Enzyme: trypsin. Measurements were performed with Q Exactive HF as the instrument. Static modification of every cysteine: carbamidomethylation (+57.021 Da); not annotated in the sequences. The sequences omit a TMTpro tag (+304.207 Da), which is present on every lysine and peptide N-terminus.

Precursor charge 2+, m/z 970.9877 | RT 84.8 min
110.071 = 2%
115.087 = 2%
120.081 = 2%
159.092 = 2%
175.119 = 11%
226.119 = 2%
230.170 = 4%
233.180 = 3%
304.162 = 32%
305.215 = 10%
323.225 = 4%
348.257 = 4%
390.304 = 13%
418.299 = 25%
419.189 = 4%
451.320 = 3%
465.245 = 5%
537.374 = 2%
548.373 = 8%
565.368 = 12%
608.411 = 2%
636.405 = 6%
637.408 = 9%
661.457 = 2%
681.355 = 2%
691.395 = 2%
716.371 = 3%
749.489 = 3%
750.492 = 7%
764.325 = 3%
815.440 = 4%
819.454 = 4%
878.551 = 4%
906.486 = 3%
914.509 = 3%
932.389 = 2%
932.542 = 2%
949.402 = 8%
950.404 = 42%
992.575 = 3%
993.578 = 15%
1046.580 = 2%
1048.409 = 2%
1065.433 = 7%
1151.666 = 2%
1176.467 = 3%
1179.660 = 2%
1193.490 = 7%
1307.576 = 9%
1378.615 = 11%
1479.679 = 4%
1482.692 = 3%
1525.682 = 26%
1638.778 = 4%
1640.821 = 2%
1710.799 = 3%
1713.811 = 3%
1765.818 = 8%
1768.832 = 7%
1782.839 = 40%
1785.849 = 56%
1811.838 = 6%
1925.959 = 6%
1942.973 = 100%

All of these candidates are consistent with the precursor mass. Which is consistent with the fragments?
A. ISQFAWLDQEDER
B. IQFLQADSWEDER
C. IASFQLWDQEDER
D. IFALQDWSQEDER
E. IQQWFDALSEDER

D (IFALQDWSQEDER). Match counts for b and y ions: 4 for A, 4 for B, 4 for C, 9 for D and 4 for E.

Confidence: very strong
Explained peaks: 120.08 is Imm-F | 159.09 is Imm-W | 175.12 is y1 | 304.16 is y2 | 305.22 is cleaved tag | 390.30 is a1 | 418.30 is b1 | 419.19 is y3 | 537.37 is a2 | 565.37 is b2 | 608.41 is a3 | 636.41 is b3 | 749.49 is b4 | 949.40 is y7 | 992.58 is b6